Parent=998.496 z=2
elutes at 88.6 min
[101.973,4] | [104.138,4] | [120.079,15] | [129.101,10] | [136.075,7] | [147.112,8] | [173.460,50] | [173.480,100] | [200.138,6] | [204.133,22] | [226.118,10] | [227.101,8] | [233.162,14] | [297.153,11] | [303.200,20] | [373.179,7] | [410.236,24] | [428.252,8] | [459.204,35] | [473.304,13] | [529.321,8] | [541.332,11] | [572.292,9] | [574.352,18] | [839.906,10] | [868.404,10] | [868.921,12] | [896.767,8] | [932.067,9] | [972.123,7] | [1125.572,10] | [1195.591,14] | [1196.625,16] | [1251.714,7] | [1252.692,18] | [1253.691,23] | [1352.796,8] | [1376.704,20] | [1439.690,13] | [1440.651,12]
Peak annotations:
147.11	y1 +K
204.13	y2 +G
303.20	y3 +V
473.30	y5 +GI
574.35	y6 +T
839.91	y16++
129.10	y1-H2O
233.16	a2
226.12	internal GPA
297.15	internal GPAA
120.08	immonium F
136.08	immonium Y
Interpretation: FLGPAADEAC(cam)QYVTGIVGK 0.99
Molecular formula: C89H138N22O28S
Calculated mass: 1994.9772 Da
Intensity explained: 25%
Bond coverage: 6 of 18
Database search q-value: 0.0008
Order taken from the database: F1-G3, P4-V13, G15-I16

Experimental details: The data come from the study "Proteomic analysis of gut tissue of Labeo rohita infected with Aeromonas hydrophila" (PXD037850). Sample source (organism): Labeo rohita. SDS lysis, FASP trypsin digestion, C18 tip cleanup; 1 ug peptides on Easy-nLC 1200 with Orbitrap Fusion, 120 min gradient, DDA, label-free quantification. The sample: material: intestine tissue; treatment: vehicle (PBS injection); time: 48 hours post infection. Peptides were produced with trypsin as the protease. Acquired on Orbitrap Fusion with HCD.